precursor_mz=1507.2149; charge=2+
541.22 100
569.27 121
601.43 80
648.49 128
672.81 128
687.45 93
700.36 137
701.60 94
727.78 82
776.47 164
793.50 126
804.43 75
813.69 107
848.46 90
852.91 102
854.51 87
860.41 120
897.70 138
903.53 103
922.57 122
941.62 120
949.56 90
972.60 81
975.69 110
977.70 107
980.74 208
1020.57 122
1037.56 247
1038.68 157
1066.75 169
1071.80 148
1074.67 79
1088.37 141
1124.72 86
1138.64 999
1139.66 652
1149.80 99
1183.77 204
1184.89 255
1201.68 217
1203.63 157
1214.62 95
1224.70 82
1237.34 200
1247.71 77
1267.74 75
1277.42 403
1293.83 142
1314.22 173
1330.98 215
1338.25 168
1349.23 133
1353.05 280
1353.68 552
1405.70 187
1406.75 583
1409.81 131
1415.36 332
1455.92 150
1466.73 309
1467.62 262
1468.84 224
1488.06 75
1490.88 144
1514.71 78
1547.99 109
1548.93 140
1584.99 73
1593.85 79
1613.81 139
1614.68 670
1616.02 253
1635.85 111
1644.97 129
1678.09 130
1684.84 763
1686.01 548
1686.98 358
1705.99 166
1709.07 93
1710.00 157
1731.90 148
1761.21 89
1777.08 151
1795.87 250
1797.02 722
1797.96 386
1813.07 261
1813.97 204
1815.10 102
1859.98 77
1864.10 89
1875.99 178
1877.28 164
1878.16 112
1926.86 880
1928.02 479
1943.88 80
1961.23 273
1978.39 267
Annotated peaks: b10 = 975.69 | y9 = 1037.56 | y9 M+1 = 1038.68 | y10 = 1138.64 | y10 M+1 = 1139.66 | b12-H2O = 1183.77 | b12 = 1201.68 | y23-H2O++ = 1267.74 | y13 = 1466.73 | y13 M+1 = 1467.62 | b15 = 1547.99 | y14 = 1613.81 | b16-NH3 = 1644.97 | y15 = 1684.84 | y15 M+1 = 1686.01 | b17 = 1777.08 | y16-NH3 = 1795.87 | b18 = 1875.99
Leading candidate: SVMGSGSLQQIIQAFNDVTGQDTTDWSK
Estimated confidence: 0.90
Molecular formula: C128H201N35O47S
Theoretical neutral mass: 3012.4135 Da
Explained intensity: 27%
Bonds covered: 8 of 27
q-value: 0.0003
From protein: Haloacid dehalogenase-like hydrolase (NWMN_0517, A0A0H3K6G3)
Protein's organism: Staphylococcus aureus

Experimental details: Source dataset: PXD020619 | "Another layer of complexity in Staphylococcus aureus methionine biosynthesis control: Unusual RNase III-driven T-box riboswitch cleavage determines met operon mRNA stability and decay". The origin of the sample is Staphylococcus aureus subsp. aureus str. Newman. Experimental condition: strain: Newman; material: cells; medium: chemically defined medium without methionine; treatment: methionine addition after methionine deprivation; dose: 10 mM methionine. Proteolysis: trypsin. Fragment masses are of low resolution, good to about 0.5 m/z.